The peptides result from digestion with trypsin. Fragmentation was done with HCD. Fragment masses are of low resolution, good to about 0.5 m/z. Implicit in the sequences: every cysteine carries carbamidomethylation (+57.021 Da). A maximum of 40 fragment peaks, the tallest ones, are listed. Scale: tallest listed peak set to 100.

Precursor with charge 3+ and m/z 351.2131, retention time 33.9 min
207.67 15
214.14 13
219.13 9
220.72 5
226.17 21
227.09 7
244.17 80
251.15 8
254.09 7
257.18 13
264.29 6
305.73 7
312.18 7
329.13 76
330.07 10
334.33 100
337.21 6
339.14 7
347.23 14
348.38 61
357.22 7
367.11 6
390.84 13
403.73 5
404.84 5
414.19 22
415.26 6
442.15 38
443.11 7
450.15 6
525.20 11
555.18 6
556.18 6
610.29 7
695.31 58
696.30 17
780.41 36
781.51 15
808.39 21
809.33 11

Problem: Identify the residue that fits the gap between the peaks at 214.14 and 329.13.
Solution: The difference is 114.99, which corresponds to aspartate (D), residue mass 115.03.

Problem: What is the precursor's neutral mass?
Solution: Multiplying (m/z − 1.00728) by 3 gives a neutral mass of 1050.617 Da.

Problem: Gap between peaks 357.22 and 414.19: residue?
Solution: Gap of 56.97 observed, consistent with residue mass 57.02 for glycine (G).

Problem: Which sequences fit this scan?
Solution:
1) GRDLLT[Dehydrated]GLPK: very likely, 90%

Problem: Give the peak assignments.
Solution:
| m/z | ion |
|---|---|
| 207.67 | y4++ |
| 214.14 | b2 |
| 226.17 | y2-H2O |
| 244.17 | y2 |
| 305.73 | y6++ |
| 329.13 | b3 |
| 348.38 | b7++ |
| 357.22 | y3 |
| 404.84 | b8++ |
| 414.19 | y4 |
| 415.26 | y4 isotope |
| 442.15 | b4 |
| 443.11 | b4 isotope |
| 555.18 | b5 |
| 610.29 | y6 |
| 695.31 | b7 |
| 696.30 | b7 isotope |
| 808.39 | b8 |
| 809.33 | b8 isotope |

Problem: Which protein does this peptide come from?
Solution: Cell shape-determining protein MreB (mreB, Q01465), residues 231 to 240.

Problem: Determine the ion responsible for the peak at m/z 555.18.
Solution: You are looking at b5 at m/z 555.18, which corresponds to the first 5 residues (GRDLL), charge 1+.